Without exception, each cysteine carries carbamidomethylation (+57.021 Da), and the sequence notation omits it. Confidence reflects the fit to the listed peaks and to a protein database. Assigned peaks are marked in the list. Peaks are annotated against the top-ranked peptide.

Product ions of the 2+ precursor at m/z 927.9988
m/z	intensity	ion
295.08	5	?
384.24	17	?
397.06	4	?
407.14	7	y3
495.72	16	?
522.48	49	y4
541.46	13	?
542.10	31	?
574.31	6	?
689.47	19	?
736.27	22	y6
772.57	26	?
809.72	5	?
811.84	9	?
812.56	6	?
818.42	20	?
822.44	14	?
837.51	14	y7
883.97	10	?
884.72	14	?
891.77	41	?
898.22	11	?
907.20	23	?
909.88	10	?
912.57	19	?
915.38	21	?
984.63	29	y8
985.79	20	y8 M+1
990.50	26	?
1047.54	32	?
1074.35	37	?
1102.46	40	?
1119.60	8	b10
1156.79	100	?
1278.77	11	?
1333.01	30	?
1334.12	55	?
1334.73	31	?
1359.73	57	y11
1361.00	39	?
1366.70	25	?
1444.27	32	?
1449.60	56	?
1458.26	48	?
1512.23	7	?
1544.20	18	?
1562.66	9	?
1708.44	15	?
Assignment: VIALVM(+15.99)DIFTDVDIFK
Reliability: 99%
Molecular formula: C87H139N17O25S
Calculated monoisotopic mass: 1853.9849 Da
Share of listed intensity explained: 18%
Backbone bonds with an ion: 6 of 15
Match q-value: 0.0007
Organism: Homo sapiens
Neutral mass: 1853.983 Da
Order not shown by the fragments: V1-V5, M6-I8, D11-V12, I14-K16

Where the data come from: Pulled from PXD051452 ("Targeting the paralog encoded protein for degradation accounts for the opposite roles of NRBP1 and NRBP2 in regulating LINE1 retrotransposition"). Sample source (organism): Homo sapiens. Experimental condition: strain: MCF-7; material: cells; extract: immunoprecipitate, in-gel trypsin digest. The protein sample was treated with trypsin for digestion. Fragment masses are of low resolution, good to about 0.5 m/z.